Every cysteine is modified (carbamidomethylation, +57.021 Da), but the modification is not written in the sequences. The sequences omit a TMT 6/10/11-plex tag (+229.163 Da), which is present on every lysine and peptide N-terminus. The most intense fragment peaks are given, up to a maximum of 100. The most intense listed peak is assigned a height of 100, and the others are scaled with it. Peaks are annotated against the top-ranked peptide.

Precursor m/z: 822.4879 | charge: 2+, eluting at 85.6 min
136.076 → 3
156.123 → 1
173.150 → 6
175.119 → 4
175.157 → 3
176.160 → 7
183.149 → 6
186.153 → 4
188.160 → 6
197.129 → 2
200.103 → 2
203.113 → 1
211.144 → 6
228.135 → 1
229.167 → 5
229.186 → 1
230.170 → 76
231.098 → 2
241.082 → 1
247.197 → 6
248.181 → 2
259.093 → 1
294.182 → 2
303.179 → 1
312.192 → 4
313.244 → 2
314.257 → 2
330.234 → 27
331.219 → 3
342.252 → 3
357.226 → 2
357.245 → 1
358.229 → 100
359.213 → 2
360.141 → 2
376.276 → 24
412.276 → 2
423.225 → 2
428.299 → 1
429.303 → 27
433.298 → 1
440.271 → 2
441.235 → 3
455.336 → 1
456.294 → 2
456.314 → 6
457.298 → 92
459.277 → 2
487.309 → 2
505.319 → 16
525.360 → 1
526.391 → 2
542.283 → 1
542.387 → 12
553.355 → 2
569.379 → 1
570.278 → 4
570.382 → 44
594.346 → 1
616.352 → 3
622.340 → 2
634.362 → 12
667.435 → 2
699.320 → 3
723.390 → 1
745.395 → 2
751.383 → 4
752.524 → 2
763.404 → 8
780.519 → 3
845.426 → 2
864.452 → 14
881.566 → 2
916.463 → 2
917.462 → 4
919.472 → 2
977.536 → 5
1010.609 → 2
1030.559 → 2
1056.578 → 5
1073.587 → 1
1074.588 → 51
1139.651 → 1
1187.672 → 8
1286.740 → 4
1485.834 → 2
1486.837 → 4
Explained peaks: 376.276 y1+ +K, 505.319 y2+ +E, 634.362 y3+ +E, 763.404 y4+ +E, 864.452 y5+ +T, 977.536 y6+ +L, 1074.588 y7+ +P, 1187.672 y8+ +I, 594.346 y8++, 1286.740 y9+ +V, 358.229 b1+ +Q, 457.298 b2+ +V, 570.382 b3+ +I, 667.435 b4+ +P, 780.519 b5+ +L, 881.566 b6+ +T, 1010.609 b7+ +E, 1139.651 b8+ +E, 487.309 y2-H2O+, 616.352 y3-H2O+, 745.395 y4-H2O+, 1056.578 y7-H2O+, 440.271 b2-NH3+, 553.355 b3-NH3+, 330.234 a1+, 429.303 a2+, 542.387 a3+, 752.524 a5+, 183.149 internal IP-CO, 211.144 internal IP, 231.098 internal TE, 241.082 internal EE-H2O, 259.093 internal EE, 294.182 internal PLT-H2O, 312.192 internal PLT, 360.141 internal TEE, 441.235 internal PLTE, 570.278 internal PLTEE, 699.320 internal PLTEEE, 230.170 whole tag
Leading candidate: QVIPLTEEEK (secure)
Formula: C68[13C]8H128N14[15N]2O23
Theoretical neutral mass: 1642.9547 Da
Precursor mass error: +4.0 ppm
From protein: Acyl-coenzyme A thioesterase 11 (Acot11, Q8VHQ9)
Residues: 164-173
Measured neutral mass: 1642.961 Da
Residues the ladder does not order: none

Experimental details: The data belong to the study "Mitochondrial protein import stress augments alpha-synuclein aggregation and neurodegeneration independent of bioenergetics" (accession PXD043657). Biological source: Mus musculus. Recorded for this sample: material: spinal cord, Triton X-100 insoluble fraction; extract: 0.5% Triton X-100 insoluble fraction. Enzyme: trypsin. The data come from Orbitrap Fusion Lumos.